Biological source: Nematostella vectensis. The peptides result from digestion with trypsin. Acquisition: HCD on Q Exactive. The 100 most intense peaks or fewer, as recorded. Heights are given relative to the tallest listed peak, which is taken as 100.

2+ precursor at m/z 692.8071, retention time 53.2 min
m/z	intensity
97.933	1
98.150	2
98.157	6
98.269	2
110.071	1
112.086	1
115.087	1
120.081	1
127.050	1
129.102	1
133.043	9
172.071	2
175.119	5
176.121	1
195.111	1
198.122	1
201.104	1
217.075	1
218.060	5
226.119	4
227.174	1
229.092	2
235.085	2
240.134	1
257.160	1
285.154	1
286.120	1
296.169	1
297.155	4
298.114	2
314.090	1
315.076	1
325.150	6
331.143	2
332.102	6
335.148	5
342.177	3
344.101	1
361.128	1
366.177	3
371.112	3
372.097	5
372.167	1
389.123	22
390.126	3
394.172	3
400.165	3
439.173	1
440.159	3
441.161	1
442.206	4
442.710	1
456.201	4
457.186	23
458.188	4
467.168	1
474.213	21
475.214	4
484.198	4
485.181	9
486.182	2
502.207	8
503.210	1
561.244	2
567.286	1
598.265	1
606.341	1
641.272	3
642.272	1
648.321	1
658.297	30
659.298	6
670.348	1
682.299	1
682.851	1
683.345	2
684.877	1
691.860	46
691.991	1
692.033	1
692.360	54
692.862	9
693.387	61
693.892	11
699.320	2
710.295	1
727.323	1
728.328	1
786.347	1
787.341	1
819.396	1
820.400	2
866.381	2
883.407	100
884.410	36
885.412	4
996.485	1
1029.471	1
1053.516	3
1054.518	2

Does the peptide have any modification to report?
Yes, the following: carbamidomethylation on C1 and carbamidomethylation on C11.

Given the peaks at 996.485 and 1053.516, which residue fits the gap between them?
Delta = 57.031; match: glycine (G) (residue mass 57.021).

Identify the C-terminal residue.
R = arginine.

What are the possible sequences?
C[+57.0215]GNGIPQPPEC[+57.0215]R 99%

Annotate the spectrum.
175.119 [y1], 335.148 [y2], 561.244 [y4], 658.297 [y5], 786.347 [y6], 883.407 [y7], 442.206 [y7++], 996.485 [y8], 1053.516 [y9], 218.060 [b2], 332.102 [b3], 389.123 [b4], 502.207 [b5], 727.323 [b7], 641.272 [y5-NH3], 866.381 [y7-NH3], 314.090 [b3-H2O], 315.076 [b3-NH3], 371.112 [b4-H2O], 372.097 [b4-NH3], 484.198 [b5-H2O], 485.181 [b5-NH3], 710.295 [b7-NH3], 133.043 [a1], 361.128 [a4], 474.213 [a5], 699.320 [a7], 172.071 [internal GN], 195.111 [internal PP], 198.122 [internal PQ-CO], 226.119 [internal PQ], 229.092 [internal GNG], 285.154 [internal NGI], 342.177 [internal GNGI], 112.086 [imm R-NH3], 176.121 [y1 isotope], 390.126 [b4 isotope], 442.710 [y7++ isotope], 475.214 [a5 isotope], 486.182 [b5-NH3 isotope], 503.210 [b5 isotope], 642.272 [y5-NH3 isotope], 659.298 [y5 isotope], 728.328 [b7 isotope], 884.410 [y7 isotope], 885.412 [y7 2nd isotope], 1054.518 [y9 isotope]

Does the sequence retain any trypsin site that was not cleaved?
No missed sites.

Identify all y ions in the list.
y1, y2, y4, y5, y6, y7, y8 and y9.

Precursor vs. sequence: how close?
The error is -2.0 ppm relative to the theoretical m/z of 692.8085.